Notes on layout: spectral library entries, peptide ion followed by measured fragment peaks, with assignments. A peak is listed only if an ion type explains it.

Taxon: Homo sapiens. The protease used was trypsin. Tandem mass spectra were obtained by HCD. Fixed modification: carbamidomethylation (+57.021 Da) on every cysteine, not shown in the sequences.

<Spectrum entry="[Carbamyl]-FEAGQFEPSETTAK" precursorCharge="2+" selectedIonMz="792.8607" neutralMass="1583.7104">
<moz>120.081 129.103 130.087 147.113 163.086 186.088 191.081 201.124 249.124 257.126 258.110 277.120 320.124 391.160 420.246 448.187 733.372 844.404 862.419 1009.481 1137.547 1194.567 1265.599</moz>
<int>25 14 5 17 26 15 41 10 5 12 11 18 56 27 9 11 100 15 36 50 9 35 14</int>
<assignment>"immonium F" "y1-H2O" "y1-NH3" "y1" "a1" "int. GQ" "b1" "y2-NH3" "int. FE-CO" "int. AGQ" "int. EAG" "int. FE" "b2" "b3" "y4" "b4" "y7" "y8-H2O" "y8" "y9" "y10" "y11" "y12"</assignment>
</Spectrum>
Probability: 99%